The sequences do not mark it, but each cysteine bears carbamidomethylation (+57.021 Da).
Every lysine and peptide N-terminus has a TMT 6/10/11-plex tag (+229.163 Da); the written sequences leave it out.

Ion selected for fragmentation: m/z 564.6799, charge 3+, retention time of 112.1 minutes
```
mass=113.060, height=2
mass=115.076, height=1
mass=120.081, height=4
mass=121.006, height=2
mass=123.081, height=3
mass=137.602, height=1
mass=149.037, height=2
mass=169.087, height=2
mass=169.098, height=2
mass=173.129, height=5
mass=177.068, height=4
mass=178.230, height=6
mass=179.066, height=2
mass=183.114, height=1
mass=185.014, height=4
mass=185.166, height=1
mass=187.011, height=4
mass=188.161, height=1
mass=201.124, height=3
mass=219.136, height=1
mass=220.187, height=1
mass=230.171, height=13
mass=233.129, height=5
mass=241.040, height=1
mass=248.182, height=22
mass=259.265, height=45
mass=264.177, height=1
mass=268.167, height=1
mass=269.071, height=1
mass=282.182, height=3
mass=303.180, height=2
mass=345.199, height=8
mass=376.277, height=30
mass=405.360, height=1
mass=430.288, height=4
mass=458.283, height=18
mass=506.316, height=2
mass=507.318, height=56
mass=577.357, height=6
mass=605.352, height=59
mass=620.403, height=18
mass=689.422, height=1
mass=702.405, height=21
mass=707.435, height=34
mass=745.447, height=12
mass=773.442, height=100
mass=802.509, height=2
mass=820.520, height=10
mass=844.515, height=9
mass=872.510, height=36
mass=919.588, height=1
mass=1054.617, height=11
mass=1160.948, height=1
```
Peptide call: DIFPAVLSLMK
Match probability: 0.90
Chemical formula: C74[13C]8H136N14[15N]2O19S
Theoretical neutral mass: 1691.0097 Da
Mass error: +4.8 ppm
Intensity explained: 79%
Source protein: (R,R)-butanediol dehydrogenase (bdhA, O34788)
Residues: 295-305
Precursor neutral mass: 1691.018 Da
Order taken from the database: none
Matched peaks: y1 = 376.277, y2 = 507.318, y3 = 620.403, y4 = 707.435, y5 = 820.520, y6 = 919.588, b1 = 345.199, b2 = 458.283, b3 = 605.352, b4 = 702.405, b5 = 773.442, b6 = 872.510, y4-H2O = 689.422, y5-H2O = 802.509, b8-H2O = 1054.617, a2 = 430.288, a3 = 577.357, a5 = 745.447, a6 = 844.515, internal PA = 169.098, internal LS-CO = 173.129, internal LS-H2O = 183.114, internal LS = 201.124, internal PAV = 268.167, immonium F = 120.081, tag ion = 230.171

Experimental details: Species sampled: Bacillus subtilis PY79. Sample details: strain: PY79; material: mature spores; extract: high pH reversed-phase peptide fraction; fraction: 8. The protease used was trypsin. Acquisition was done on Orbitrap Fusion.